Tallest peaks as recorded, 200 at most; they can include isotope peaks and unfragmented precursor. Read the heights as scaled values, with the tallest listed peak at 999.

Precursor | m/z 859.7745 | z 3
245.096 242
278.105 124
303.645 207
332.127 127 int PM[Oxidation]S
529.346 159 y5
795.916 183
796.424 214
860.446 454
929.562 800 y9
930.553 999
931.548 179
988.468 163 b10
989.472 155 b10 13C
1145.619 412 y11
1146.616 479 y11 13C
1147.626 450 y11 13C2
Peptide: LSNAAGDYPVPM[Oxidation]SLSEPFGVLAGLR
Estimated probability: 60%
Lower-ranked matches: another sequence or form (confidence 40%)

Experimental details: Sample from Amycolatopsis mediterranei S699. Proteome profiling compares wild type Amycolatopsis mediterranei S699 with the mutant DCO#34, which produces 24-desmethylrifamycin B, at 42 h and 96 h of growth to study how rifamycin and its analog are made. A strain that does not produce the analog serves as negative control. Conditions of this sample: material: cells. The enzyme used for digestion was trypsin. The instrument in this experiment was Q Exactive.